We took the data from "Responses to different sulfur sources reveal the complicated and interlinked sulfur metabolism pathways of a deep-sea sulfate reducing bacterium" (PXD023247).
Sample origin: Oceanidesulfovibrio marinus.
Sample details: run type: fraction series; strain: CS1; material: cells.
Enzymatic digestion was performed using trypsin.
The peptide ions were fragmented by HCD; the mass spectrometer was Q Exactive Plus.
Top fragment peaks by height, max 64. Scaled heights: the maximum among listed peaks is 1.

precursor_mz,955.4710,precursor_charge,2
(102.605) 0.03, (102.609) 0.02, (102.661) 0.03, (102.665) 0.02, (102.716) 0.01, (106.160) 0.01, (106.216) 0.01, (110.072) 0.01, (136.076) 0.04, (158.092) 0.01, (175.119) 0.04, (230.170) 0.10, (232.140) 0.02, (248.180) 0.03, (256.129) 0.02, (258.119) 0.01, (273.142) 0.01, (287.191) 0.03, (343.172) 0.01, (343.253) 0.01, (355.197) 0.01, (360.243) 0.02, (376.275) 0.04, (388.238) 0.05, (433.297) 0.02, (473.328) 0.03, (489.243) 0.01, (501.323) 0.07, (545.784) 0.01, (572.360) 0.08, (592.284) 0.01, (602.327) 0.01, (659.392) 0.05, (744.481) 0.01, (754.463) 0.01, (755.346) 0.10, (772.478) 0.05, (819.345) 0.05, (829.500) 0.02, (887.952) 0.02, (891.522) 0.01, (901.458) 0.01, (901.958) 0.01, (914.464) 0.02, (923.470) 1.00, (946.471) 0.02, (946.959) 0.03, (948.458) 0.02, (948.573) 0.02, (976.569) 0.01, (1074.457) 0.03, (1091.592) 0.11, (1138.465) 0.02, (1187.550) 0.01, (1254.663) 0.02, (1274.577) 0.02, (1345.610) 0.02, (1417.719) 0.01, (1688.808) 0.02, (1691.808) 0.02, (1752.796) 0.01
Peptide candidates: {"(tmt)-GTLASLGFDYYNM(ox)GR": "99%"}
Modifications: a TMT 6/10/11-plex tag on the N-terminus and oxidation on M13
Calculated mass: 1908.9243 Da
Precursor error: +1.7 ppm
Intensity explained: 81%
Bond coverage: 13 of 14
Residues the ladder does not order: N12-M13
Assigned peaks:
175.12	y1
232.14	y2
819.35	y6
1138.47	y9
287.19	b1
388.24	b2
501.32	b3
572.36	b4
659.39	b5
772.48	b6
829.50	b7
976.57	b8
1091.59	b9
1254.66	b10
1417.72	b11
158.09	y1-NH3
592.28	y5-CH4SO
755.35	y6-CH4SO
1074.46	y9-CH4SO
1187.55	y10-CH4SO
1274.58	y11-CH4SO
1345.61	y12-CH4SO
754.46	b6-H2O
360.24	a2
473.33	a3
744.48	a6
948.57	a8
923.47	precursor-CH4SO 2+
946.47	precursor-H2O 2+
946.96	precursor-NH3 2+
136.08	Imm-Y
230.17	whole tag